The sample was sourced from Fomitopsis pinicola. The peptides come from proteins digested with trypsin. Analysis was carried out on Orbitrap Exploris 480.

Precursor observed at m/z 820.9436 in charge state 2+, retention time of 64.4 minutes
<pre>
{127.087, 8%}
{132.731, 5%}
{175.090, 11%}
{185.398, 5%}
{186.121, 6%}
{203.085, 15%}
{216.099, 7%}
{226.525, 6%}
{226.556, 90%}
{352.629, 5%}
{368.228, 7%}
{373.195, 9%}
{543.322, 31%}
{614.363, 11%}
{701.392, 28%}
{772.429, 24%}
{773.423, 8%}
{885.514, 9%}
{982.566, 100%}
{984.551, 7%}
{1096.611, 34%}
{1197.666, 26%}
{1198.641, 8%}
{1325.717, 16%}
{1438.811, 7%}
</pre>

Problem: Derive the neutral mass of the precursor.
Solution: Computed: 1639.873 Da. Method: (m/z − 1.00728) × 2.

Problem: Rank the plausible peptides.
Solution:
1. AMLGATNPLASAPGTIR, 0.99

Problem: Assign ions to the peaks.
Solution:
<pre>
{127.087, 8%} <?>
{132.731, 5%} <?>
{175.090, 11%} <a2>
{185.398, 5%} <?>
{186.121, 6%} <?>
{203.085, 15%} <b2>
{216.099, 7%} <int TN>
{226.525, 6%} <?>
{226.556, 90%} <?>
{352.629, 5%} <?>
{368.228, 7%} <?>
{373.195, 9%} <b4>
{543.322, 31%} <y5>
{614.363, 11%} <y6>
{701.392, 28%} <y7>
{772.429, 24%} <y8>
{773.423, 8%} <?>
{885.514, 9%} <y9>
{982.566, 100%} <y10>
{984.551, 7%} <?>
{1096.611, 34%} <y11>
{1197.666, 26%} <y12>
{1198.641, 8%} <?>
{1325.717, 16%} <y14>
{1438.811, 7%} <y15>
</pre>

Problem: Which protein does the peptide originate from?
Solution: Nucleoside diphosphate kinase (DAEQUDRAFT_731389, A0A165MB87, Daedalea quercina), residues 90 to 106 (not unique: other genes encoding it, 1).

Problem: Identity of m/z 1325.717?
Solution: m/z 1325.717: y14, the last 14 residues (GATNPLASAPGTIR), charge 1+.